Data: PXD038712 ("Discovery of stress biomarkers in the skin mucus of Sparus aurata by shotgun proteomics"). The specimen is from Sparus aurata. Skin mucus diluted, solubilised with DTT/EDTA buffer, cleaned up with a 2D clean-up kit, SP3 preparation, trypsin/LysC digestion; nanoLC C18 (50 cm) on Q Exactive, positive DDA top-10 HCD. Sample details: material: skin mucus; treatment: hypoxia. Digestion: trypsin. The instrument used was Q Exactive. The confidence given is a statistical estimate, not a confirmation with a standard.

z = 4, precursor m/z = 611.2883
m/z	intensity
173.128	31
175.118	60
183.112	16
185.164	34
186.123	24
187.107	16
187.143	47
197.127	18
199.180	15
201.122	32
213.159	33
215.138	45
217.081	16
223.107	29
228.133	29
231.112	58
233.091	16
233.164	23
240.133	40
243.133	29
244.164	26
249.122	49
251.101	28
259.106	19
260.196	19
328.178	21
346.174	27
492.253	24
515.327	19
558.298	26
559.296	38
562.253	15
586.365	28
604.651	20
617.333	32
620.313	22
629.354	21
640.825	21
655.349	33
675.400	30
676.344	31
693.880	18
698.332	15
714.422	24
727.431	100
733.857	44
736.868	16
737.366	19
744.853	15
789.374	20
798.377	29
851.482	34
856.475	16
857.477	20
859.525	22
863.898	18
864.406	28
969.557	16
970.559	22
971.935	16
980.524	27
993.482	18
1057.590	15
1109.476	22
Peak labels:
175.118  y_1 +R
515.327  y_4 +NLL
586.365  y_5 +A
714.422  y_6 +Q
851.482  y_7 +H
980.524  y_8 +E
559.296  y_9++ +H
640.825  y_10++ +Y
676.344  y_11++ +A
733.857  y_12++ +D
798.377  y_13++ +E
863.898  y_14++ +M
971.935  y_16++ +SE
789.374  y_13-H2O++
240.133  b_2-H2O
698.332  b_6-H2O
864.406  y_14++ isotope
ID: EKLESEMEDAYHEHQANLLR, 99%
Calculated mass: 2441.1281 Da
Precursor mass error: -1.7 ppm
Explained intensity: 28%
Precursor neutral mass: 2441.124 Da
Order taken from the database: E1-E4, S5-E6, N17-L19